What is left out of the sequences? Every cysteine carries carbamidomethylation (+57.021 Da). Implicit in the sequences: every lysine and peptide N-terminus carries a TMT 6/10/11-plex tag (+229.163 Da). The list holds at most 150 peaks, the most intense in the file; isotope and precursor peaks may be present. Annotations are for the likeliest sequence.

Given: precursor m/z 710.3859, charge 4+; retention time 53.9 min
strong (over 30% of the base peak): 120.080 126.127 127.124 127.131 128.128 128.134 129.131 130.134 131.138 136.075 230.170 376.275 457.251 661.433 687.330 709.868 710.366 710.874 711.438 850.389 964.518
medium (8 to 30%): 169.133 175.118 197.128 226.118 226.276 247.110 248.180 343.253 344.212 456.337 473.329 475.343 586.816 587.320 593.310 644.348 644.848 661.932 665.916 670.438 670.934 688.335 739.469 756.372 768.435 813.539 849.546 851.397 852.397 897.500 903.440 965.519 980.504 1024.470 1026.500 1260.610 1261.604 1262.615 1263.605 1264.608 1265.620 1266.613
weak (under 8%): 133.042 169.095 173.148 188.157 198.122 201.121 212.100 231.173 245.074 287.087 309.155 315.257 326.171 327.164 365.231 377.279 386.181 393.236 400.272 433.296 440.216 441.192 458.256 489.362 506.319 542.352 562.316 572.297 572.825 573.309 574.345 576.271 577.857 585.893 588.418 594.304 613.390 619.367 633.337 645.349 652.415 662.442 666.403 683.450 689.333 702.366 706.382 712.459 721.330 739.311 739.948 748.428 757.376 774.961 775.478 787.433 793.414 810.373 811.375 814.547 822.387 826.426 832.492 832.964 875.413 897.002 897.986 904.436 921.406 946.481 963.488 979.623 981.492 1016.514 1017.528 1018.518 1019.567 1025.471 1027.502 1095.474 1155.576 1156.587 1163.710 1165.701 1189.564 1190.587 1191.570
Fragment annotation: y1 at 376.275, y2 at 475.343, y5 at 813.539, y6++ at 585.893, y7++ at 665.916, y9++ at 774.961, y11++ at 897.002, b1 at 344.212, b3 at 572.297, b4 at 687.330, b5 at 850.389, int PVE at 326.171, imm. F at 120.080, imm. C(cam) at 133.042, imm. Y at 136.075, tag ion at 230.170, reporter ion at 126.127, reporter ion at 127.124, reporter ion at 127.131, reporter ion at 128.128, reporter ion at 128.134, reporter ion at 129.131, reporter ion at 130.134, reporter ion at 131.138, tag ion M+1 at 231.173, y1 M+1 at 377.279, b4 M+1 at 688.335, b4 M+2 at 689.333, y5 M+1 at 814.547, b5 M+1 at 851.397, b5 M+2 at 852.397, y11++ M+1 at 897.500
Leading candidate: NPMDYPVEDAFCKPQLVK
Confidence in the match: 0.99
PTMs: only the fixed ones
Intensity explained: 40%
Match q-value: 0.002
Source protein: Retinoic acid-induced protein 3 (GPRC5A, Q8NFJ5)
Position in protein: 273-290
Taxon: Homo sapiens
Precursor neutral mass: 2837.514 Da
Residues the ladder does not order: P2-M3, P6-V7, E8-D9, A10-F11, P14-L16

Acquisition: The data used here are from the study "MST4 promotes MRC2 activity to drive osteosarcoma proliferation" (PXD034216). Species of origin: Homo sapiens. Experimental condition: strain: SaOS-2; material: osteosarcoma cells; tmt mix: MST4 overexpression and empty vector control, three replicates each. Enzyme used for proteolysis: trypsin. Acquisition: HCD on Orbitrap Fusion.